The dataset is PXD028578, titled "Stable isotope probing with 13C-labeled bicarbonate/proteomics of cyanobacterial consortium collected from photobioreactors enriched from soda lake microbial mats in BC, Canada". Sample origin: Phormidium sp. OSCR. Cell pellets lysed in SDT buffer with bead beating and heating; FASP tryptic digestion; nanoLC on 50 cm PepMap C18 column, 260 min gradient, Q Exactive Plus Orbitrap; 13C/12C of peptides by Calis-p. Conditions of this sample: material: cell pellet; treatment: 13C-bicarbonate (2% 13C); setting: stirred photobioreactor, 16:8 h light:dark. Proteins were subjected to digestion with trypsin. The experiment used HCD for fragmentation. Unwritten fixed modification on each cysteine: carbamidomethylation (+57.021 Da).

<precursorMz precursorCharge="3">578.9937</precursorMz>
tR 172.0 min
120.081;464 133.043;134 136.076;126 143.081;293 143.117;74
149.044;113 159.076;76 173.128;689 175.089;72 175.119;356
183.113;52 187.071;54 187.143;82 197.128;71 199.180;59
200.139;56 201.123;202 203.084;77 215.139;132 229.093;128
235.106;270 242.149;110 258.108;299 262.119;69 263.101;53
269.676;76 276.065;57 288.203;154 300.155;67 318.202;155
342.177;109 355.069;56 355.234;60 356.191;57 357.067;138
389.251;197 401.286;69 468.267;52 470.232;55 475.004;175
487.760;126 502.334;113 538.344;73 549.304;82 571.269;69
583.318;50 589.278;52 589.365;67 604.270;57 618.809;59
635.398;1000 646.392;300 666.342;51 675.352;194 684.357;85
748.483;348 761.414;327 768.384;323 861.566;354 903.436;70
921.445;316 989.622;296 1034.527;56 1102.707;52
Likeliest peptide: AADFNNLQILPHILR (prob. 99%)
Theoretical neutral mass: 1733.9577 Da | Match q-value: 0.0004
Matched peaks:
120.081;464 [immonium F] 133.043;134 [unassigned] 136.076;126 [unassigned] 143.081;293 [b2] 143.117;74 [unassigned]
149.044;113 [unassigned] 159.076;76 [unassigned] 173.128;689 [unassigned] 175.089;72 [unassigned] 175.119;356 [y1]
183.113;52 [unassigned] 187.071;54 [unassigned] 187.143;82 [unassigned] 197.128;71 [unassigned] 199.180;59 [unassigned]
200.139;56 [unassigned] 201.123;202 [unassigned] 203.084;77 [unassigned] 215.139;132 [unassigned] 229.093;128 [unassigned]
235.106;270 [unassigned] 242.149;110 [unassigned] 258.108;299 [b3] 262.119;69 [unassigned] 263.101;53 [unassigned]
269.676;76 [y4 2+] 276.065;57 [unassigned] 288.203;154 [y2] 300.155;67 [unassigned] 318.202;155 [y5 2+]
342.177;109 [internal NNL] 355.069;56 [unassigned] 355.234;60 [internal LQI] 356.191;57 [internal NLQ] 357.067;138 [unassigned]
389.251;197 [unassigned] 401.286;69 [y3] 468.267;52 [unassigned] 470.232;55 [internal NNLQ] 475.004;175 [unassigned]
487.760;126 [unassigned] 502.334;113 [unassigned] 538.344;73 [y4] 549.304;82 [unassigned] 571.269;69 [unassigned]
583.318;50 [unassigned] 589.278;52 [unassigned] 589.365;67 [unassigned] 604.270;57 [unassigned] 618.809;59 [unassigned]
635.398;1000 [y5] 646.392;300 [unassigned] 666.342;51 [unassigned] 675.352;194 [unassigned] 684.357;85 [unassigned]
748.483;348 [y6] 761.414;327 [unassigned] 768.384;323 [unassigned] 861.566;354 [y7] 903.436;70 [unassigned]
921.445;316 [unassigned] 989.622;296 [y8] 1034.527;56 [unassigned] 1102.707;52 [y9]
Further peaks fit a co-eluting peptide: LTSAESLLCDGSITLR, 3+, precursor 579.30. Ions: b2 (215.139), y3 (389.251), y4 (502.334), b6 (589.278), y5 (589.365), y6 (646.392), y7 (761.414), y8 (921.445), y9 (1034.527)